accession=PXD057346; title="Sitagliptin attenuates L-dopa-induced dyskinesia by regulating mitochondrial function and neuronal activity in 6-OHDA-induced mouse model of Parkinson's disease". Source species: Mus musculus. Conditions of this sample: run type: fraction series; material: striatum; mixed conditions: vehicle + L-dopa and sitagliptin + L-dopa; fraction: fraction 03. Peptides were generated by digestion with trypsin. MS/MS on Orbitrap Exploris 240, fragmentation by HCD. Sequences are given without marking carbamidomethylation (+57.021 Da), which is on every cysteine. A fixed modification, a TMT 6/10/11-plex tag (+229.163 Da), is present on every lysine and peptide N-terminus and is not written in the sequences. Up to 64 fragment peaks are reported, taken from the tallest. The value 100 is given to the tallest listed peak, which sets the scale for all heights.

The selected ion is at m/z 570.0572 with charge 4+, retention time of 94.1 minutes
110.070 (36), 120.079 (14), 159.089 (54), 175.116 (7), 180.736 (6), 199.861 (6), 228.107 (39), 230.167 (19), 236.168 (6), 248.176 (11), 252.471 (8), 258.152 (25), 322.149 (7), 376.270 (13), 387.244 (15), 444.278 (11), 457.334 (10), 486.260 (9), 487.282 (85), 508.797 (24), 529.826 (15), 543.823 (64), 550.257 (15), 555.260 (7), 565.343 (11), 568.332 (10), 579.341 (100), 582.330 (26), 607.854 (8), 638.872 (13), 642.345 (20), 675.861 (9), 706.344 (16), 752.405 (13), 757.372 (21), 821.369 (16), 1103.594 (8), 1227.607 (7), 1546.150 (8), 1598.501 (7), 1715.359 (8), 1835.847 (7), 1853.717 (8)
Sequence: AKDAELAWIDGVLDM[Oxidation]R
Estimated probability: 99%
Mods: oxidation on M15 | Formula: C95[13C]8H167N23[15N]2O30S | Intensity explained: 58% | Bonds covered: 9 of 15 | From protein: Cleavage and polyadenylation specificity factor subunit 2 (Cpsf2, O35218) | Position in protein: 623-638 | Order not fixed by the main ion series: A1-D3, A4-E5, W8-I9, G11-V12, L13-D14
Fragment annotation: 175.116 y1+ | 322.149 y2+ | 550.257 y4+ | 706.344 y6+ | 821.369 y7+ | 387.244 b3++ | 487.282 b5++ | 543.823 b6++ | 579.341 b7++ | 258.152 y2-CH4SO+ | 486.260 y4-CH4SO+ | 642.345 y6-CH4SO+ | 757.372 y7-CH4SO+ | 159.089 imm. W | 230.167 intact tag